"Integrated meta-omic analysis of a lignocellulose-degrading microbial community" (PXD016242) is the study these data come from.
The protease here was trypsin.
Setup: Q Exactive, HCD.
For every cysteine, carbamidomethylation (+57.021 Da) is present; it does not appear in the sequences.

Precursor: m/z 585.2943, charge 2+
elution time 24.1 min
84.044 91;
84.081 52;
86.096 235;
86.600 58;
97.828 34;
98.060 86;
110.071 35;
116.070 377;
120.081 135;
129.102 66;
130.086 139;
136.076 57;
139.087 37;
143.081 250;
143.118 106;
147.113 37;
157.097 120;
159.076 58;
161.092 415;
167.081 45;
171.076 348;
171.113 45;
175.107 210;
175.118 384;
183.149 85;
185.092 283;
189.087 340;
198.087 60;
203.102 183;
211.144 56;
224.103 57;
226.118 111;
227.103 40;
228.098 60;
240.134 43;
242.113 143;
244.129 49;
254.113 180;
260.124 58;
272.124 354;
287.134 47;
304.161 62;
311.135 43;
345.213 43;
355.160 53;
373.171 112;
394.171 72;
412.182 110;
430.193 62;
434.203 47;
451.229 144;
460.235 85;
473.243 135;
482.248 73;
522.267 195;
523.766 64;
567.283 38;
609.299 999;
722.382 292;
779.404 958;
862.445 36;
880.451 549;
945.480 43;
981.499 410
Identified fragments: y1 +R = 175.12, y2 +E = 304.16, y3 +F = 451.23, y4 +A = 522.27, y5 +S = 609.30, y6 +I = 722.38, y7 +G = 779.40, y8 +T = 880.45, y9 +T = 981.50, b2 +ST = 189.09, y2-NH3 = 287.13, y3-NH3 = 434.20, y8-H2O = 862.45, y9-H2O 2+ = 482.25, b2-H2O = 171.08, b3-H2O = 272.12, b4-H2O = 373.17, b5-H2O = 430.19, a2 = 161.09, GI-CO internal = 143.12, TG internal = 159.08, GI internal = 171.11, TT-CO internal = 175.11, TT-H2O internal = 185.09, TT internal = 203.10, TTG-H2O internal = 242.11, TTG internal = 260.12, imm. E-H2O = 84.04, imm. L/I = 86.10, imm. F = 120.08
Proposed sequence: STTTGISAFER - almost certain, 99%
Mods: none | Monoisotopic mass: 1168.5724 Da | Cleavages seen: 9 of 10 | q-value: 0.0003 | From protein: Riboflavin biosynthesis protein RibBA (ribBA, A3DBL8) | Location: 93-103 | Protein's organism: Acetivibrio thermocellus | Neutral mass: 1168.574 Da | Order not fixed by the main ion series: S1-T2